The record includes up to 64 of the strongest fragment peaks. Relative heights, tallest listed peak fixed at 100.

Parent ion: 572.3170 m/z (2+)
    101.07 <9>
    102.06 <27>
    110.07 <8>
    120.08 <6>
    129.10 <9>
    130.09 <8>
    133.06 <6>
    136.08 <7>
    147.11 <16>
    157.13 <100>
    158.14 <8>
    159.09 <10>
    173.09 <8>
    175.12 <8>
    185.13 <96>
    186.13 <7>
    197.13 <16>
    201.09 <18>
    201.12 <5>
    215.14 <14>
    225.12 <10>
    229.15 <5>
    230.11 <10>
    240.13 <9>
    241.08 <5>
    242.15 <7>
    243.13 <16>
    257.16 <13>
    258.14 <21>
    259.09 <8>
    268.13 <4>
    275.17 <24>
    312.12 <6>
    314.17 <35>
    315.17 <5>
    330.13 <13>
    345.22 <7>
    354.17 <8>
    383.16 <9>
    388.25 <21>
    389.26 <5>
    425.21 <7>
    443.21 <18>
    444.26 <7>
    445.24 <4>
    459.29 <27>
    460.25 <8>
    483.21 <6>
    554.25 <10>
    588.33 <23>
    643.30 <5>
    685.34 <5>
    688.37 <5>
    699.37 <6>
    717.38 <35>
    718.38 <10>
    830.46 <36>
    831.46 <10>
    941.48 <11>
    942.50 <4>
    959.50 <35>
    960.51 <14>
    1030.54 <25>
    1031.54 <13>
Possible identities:
* LAKY[Phospho]KAIEK, probability 0.99
PTMs: phosphorylation on Y4
Chemical formula: C50H87N12O16P
Theoretical neutral mass: 1142.6101 Da
Mass error: +8.2 ppm
Backbone bonds with an ion: 5 of 8
Observed mass: 1142.619 Da
Order taken from the database: K3-Y4, K5-A6, I7-E8
Ion assignments:
y1-H2O+: 129.10
y1+: 147.11
a2+: 157.13
b2+: 185.13
y2-H2O+: 258.14
y3+: 389.26
y4-NH3+: 443.21
y4-NH3+ isotope: 444.26
y5+: 588.33
y7-H2O+: 941.48
y7+: 959.50
y7+ isotope: 960.51
y8+: 1030.54
y8+ isotope: 1031.54

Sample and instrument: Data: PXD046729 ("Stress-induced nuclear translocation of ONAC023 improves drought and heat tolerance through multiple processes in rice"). Sample origin: Oryza sativa. Source instrument: LTQ Orbitrap Velos. Expect fragment mass errors of up to 0.5 m/z.